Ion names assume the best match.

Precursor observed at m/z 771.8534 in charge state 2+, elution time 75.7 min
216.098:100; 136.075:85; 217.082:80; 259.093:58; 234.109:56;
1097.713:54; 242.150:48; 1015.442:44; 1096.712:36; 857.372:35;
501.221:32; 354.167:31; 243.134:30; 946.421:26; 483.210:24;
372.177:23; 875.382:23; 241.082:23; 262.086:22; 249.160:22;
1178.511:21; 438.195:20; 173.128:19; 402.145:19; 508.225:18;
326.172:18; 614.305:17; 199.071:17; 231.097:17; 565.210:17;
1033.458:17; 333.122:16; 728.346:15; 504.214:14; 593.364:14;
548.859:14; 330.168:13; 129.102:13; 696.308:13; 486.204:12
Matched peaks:
234.109 → y2+ +QS
259.093 → b2+ +EE
372.177 → b3+ +I
501.221 → b4+ +E
614.305 → b5+ +L
728.346 → b6+ +N
875.382 → b7+ +M(+15.99)
946.421 → b8+ +A
1033.458 → b9+ +S
216.098 → y2-H2O+
217.082 → y2-NH3+
330.168 → y3-NH3+
241.082 → b2-H2O+
354.167 → b3-H2O+
483.210 → b4-H2O+
857.372 → b7-H2O+
1015.442 → b9-H2O+
1178.511 → b10-H2O+
231.097 → a2+
242.150 → int. LQ
243.134 → int. EI
262.086 → int. NM(+15.99)
333.122 → int. NM(+15.99)A
504.214 → int. ELNM(+15.99)
136.075 → imm(Y)
Putative peptide: EEIELNM(+15.99)ASYLQS
Confidence: high, 99%
Chemical formula: C65H103N15O26S
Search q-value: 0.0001
Organism: Pisum sativum
Stretches of unproven order: Y10-L11, Q12-S13

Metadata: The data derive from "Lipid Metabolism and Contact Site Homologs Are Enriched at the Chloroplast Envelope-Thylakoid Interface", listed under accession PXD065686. Species: Lathyrus oleraceus. The sample: material: chloroplast membrane fraction; extract: sucrose gradient membrane fraction, in-gel tryptic digest. The peptides result from digestion with trypsin. Acquisition was done on Orbitrap Eclipse.